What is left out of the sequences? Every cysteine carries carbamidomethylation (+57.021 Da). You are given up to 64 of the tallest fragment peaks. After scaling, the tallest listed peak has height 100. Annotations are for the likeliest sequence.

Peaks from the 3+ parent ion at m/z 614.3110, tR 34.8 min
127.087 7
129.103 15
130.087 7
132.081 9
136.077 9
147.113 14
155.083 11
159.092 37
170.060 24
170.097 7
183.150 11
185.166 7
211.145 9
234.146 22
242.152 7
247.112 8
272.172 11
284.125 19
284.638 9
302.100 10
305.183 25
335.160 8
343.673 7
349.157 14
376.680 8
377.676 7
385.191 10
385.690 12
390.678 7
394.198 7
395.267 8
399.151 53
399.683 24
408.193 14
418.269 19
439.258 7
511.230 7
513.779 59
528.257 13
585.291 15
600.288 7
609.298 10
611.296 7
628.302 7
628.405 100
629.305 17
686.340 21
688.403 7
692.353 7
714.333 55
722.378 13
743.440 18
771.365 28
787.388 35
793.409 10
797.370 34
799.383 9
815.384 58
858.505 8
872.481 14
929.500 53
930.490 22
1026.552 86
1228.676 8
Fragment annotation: 147.113 [y1 +K], 234.146 [y2 +S], 305.183 [y3 +A], 418.269 [y4 +L], 628.405 [y6 +PL], 743.440 [y7 +D], 872.481 [y8 +E], 929.500 [y9 +G], 1026.552 [y10 +P], 513.779 [y10^2], 585.291 [b5], 714.333 [b6 +E], 815.384 [b7 +T], 408.193 [b7^2], 129.103 [y1-H2O], 130.087 [y1-NH3], 284.638 [b5-NH3^2], 349.157 [b6-NH3^2], 797.370 [b7-H2O], 399.683 [b7-NH3^2], 686.340 [a6], 787.388 [a7], 127.087 [PG-CO internal], 155.083 [PG internal], 183.150 [PL-CO internal], 211.145 [PL internal], 284.125 [PGE internal], 302.100 [GED internal], 395.267 [PLLA internal], 399.151 [PGED internal], 439.258 [DPLL internal], 159.092 [immonium W]
Candidate peptides:
1) WGRGQETPGEDPLLASK (secure)
PTMs: none
Formula: C80H125N23O27
Calculated mass: 1839.9115 Da
Explained intensity: 73%
Backbone bonds with an ion: 11 of 16
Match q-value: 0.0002
Neutral mass: 1839.911 Da
Residues the ladder does not order: W1-Q5, P12-L13

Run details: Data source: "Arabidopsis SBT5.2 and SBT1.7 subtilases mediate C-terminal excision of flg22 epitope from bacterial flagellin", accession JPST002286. Experimental condition: organism: Arabidopsis thaliana; strain: Columbia; material: submerged culture medium; genotype: wild type; medium: B5 liquid medium with 1% sucrose; extract: Lys-C/trypsin digest. Proteolysis: trypsin. Acquisition: HCD on Q Exactive.